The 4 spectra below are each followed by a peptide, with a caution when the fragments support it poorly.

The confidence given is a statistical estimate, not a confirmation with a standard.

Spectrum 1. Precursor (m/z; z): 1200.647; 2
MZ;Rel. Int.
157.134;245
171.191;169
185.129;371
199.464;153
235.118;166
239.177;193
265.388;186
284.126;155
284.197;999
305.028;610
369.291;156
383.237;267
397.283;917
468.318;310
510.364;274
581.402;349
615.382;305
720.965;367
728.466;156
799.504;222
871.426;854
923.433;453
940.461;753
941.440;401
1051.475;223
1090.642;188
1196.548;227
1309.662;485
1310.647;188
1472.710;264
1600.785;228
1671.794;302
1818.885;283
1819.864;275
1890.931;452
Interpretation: ALVILAKGAEEM(+15.99)ETVIPVDVMR - 0.45 / ALVILAKGAEEMETVIPVDVM(+15.99)R - 0.15
Identified fragments (top candidate): 157.134 a2 | 185.129 b2 | 284.197 b3 | 397.283 b4 | 510.364 b5 | 581.402 b6 | 1819.864 y16 | 1890.931 y17

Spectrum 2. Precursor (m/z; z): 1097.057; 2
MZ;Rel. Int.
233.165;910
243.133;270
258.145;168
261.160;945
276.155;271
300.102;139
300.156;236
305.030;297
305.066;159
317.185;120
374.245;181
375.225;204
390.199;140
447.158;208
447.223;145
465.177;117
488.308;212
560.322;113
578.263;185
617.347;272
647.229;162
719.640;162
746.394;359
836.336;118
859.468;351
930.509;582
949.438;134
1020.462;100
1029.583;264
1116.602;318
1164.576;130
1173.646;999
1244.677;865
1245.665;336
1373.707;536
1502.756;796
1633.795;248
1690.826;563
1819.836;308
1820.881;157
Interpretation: FIIEGMEEAGSVALEELVEK - 0.99
Bond coverage: 17 of 19
Residues whose order the peaks leave open: F1-I2, E19-K20
Identified fragments: 233.165 a2 | 243.133 int(IE) | 258.145 y2-H2O | 261.160 b2 | 276.155 y2 | 300.156 int(IEG) | 374.245 b3 | 375.225 y3 | 488.308 y4 | 617.347 y5 | 746.394 y6 | 859.468 y7 | 930.509 y8 | 949.438 b8 | 1020.462 b9 | 1029.583 y9 | 1116.602 y10 | 1173.646 y11 | 1244.677 y12 | 1373.707 y13 | 1502.756 y14 | 1633.795 y15 | 1690.826 y16 | 1819.836 y17

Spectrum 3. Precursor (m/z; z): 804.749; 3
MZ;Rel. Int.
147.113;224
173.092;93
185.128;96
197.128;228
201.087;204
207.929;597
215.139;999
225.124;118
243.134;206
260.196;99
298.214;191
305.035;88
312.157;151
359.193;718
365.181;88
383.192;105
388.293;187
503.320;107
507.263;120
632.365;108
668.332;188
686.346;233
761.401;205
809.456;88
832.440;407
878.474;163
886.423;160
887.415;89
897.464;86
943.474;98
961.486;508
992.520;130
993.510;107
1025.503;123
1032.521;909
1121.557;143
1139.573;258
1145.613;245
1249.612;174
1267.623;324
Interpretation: ELSAERPLNEQIAEAEEDKIK - 0.99
Bond coverage: 13 of 20
Residues whose order the peaks leave open: E1-L2, S3-R6, P7-E10
Identified fragments: 147.113 y1 | 173.092 int(AE-CO) | 185.128 int(IA) | 201.087 int(AE) | 215.139 a2 | 225.124 b2-H2O | 243.134 b2 | 260.196 y2 | 312.157 b3-H2O | 383.192 b4-H2O | 388.293 y3 | 503.320 y4 | 632.365 y5 | 668.332 b6-H2O | 686.346 b6 | 761.401 y6 | 832.440 y7 | 878.474 b8-H2O | 943.474 y8-H2O | 961.486 y8 | 992.520 b9-H2O | 993.510 b9-NH3 | 1032.521 y9 | 1121.557 b10-H2O | 1139.573 b10 | 1145.613 y10 | 1249.612 b11-H2O | 1267.623 b11

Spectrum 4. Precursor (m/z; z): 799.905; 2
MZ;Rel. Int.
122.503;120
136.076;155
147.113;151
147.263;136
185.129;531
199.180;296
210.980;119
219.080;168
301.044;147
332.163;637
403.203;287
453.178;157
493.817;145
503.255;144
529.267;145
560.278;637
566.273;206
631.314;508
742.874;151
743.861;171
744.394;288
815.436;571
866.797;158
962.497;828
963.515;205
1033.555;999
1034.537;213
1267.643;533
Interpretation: ALM(+15.99)AYAFALAGNQNK - 0.99
Bond coverage: 11 of 14
Residues whose order the peaks leave open: A1-L2, N12-N14
Identified fragments: 136.076 imm. Y | 147.113 y1 | 185.129 b2 | 219.080 int(M(+15.99)A) | 332.163 b3 | 403.203 b4 | 453.178 int(M(+15.99)AYA) | 503.255 y4 | 560.278 y5 | 566.273 b5 | 631.314 y6 | 744.394 y7 | 815.436 y8 | 962.497 y9 | 1033.555 y10 | 1267.643 y12

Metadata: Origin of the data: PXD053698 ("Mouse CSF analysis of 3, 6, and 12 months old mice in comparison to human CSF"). Organisms in this study: Homo sapiens and Mus musculus. The study develops an improved cisterna magna sampling method that yields larger volumes of blood-free cerebrospinal fluid from individual mice. Mouse CSF from wild-type mice at 3, 6 and 12 months, including repeated sampling of the same mice, was profiled by label-free proteomics and compared with human CSF from subjects without neurological disease. Protein digestion was performed with trypsin. Data were collected with HCD fragmentation on Q Exactive.